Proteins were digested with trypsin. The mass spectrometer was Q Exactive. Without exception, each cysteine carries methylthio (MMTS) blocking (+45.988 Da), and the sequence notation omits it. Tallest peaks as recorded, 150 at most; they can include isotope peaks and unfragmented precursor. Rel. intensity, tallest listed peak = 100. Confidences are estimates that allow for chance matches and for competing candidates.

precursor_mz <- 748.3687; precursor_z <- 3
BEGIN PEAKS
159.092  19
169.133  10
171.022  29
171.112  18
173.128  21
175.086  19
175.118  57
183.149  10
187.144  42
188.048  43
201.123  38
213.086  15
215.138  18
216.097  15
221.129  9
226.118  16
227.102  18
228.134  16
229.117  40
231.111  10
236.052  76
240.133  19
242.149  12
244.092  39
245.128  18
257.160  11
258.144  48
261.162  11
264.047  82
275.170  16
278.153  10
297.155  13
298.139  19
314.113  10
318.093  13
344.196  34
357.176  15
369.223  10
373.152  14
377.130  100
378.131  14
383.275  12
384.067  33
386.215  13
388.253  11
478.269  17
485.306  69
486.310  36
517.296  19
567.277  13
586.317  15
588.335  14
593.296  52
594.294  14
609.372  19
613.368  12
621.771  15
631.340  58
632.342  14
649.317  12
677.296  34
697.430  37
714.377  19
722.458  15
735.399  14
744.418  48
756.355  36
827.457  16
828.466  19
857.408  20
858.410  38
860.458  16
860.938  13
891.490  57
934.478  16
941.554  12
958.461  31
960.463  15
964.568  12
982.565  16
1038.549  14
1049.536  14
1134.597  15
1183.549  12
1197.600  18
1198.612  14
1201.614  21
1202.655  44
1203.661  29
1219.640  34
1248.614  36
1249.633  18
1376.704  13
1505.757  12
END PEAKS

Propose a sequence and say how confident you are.
NCLFTIEKDNQFINELQK
How sure: secure

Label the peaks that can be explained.
377.130 = b3, 264.047 = b2, 236.052 = a2, 631.340 = y5, 891.490 = y7, 744.418 = y6, 258.144 = y2-17, 1248.614 = y10, 517.296 = y4, 860.458 = y14^2, 275.170 = y2, 357.176 = int. INE, 378.131 = b3 13C, 632.342 = y5 13C, 1376.704 = y11, 1505.757 = y12, 388.253 = y3, 257.160 = y2-18

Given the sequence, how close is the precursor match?
Theoretical m/z 748.3660; mass error +3.6 ppm.